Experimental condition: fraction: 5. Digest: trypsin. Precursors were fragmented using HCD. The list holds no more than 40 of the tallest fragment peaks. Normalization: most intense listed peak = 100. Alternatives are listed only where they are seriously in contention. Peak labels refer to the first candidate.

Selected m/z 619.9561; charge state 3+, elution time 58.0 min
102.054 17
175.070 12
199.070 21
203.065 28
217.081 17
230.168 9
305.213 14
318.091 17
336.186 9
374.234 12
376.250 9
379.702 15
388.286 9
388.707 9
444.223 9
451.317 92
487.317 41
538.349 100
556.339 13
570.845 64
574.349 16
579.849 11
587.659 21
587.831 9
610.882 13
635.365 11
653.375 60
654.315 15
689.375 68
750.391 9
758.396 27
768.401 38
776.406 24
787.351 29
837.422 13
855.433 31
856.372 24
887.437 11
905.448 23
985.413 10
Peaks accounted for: 451.317 [y1 +K(+304.21)], 538.349 [y2 +S], 653.375 [y3 +D], 768.401 [y4 +D], 855.433 [y5 +S], 787.351 [b4], 635.365 [y3-H2O], 750.391 [y4-H2O], 837.422 [y5-H2O], 487.317 [b2-H3PO4], 574.349 [b3-H3PO4], 654.315 [b3-H2O], 689.375 [b4-H3PO4], 776.406 [b5-H3PO4], 856.372 [b5-H2O], 905.448 [b6-H3PO4], 985.413 [b6-H2O], 175.070 [int. SD-CO], 199.070 [int. SE-H2O], 203.065 [int. SD], 217.081 [int. SE], 318.091 [int. SDD], 102.054 [immonium E], 305.213 [intact tag]
First choice: (+304.21)-S(+79.97)LSDSESDDSK(+304.21) [99%]
Precursor mass error: -3.9 ppm; Share of listed intensity explained: 75%; Cleavages seen: 6 of 10; Observed mass: 1856.846 Da; Residues whose order the peaks leave open: S1-D4, S5-E6